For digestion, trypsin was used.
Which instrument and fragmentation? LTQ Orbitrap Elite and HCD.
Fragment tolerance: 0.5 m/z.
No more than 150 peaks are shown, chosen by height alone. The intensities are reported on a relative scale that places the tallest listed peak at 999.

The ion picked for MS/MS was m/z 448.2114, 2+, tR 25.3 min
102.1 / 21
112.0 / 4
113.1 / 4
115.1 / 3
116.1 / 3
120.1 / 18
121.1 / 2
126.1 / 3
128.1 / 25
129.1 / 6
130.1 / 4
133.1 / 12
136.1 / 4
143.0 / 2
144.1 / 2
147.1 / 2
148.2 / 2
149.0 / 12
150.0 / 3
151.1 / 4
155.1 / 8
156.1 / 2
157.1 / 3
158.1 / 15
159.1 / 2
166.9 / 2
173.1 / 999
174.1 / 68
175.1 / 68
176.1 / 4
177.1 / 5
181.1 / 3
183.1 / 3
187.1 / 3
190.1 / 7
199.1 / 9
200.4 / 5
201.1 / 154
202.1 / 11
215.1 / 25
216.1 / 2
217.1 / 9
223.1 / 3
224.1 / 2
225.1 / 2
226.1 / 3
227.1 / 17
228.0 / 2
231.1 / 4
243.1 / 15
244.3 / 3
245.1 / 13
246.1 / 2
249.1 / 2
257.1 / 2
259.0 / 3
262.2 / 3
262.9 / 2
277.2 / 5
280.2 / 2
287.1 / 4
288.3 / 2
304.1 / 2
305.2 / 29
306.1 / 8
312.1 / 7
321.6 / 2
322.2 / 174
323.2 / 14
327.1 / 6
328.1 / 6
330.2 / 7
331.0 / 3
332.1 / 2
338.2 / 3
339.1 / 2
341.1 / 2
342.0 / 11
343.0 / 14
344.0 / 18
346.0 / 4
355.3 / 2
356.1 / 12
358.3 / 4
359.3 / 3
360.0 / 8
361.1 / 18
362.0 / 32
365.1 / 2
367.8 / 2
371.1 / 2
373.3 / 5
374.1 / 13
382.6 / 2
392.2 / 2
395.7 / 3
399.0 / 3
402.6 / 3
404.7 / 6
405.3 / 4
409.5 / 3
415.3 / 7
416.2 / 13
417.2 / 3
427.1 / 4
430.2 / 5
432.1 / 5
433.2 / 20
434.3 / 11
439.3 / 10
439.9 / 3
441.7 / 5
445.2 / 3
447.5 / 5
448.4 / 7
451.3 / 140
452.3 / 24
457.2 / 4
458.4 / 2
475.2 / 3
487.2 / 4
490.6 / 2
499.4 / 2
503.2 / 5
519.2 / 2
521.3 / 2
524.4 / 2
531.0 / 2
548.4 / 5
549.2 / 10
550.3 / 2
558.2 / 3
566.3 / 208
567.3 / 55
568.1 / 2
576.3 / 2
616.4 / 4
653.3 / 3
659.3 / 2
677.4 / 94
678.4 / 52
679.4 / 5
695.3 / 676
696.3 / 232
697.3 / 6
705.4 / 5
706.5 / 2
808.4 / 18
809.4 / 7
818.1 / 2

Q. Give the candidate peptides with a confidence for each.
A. SLEDEFR
Estimated probability: 0.99
Next best: none in contention

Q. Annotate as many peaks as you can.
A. y1 175.1; y2 322.2; y3 451.3; y4 566.3; y5 695.3; b2 201.1; y2-NH3 305.2; y5-H2O 677.4; a2 173.1; y3 M+1 452.3; y4 M+1 567.3; y5 M+1 696.3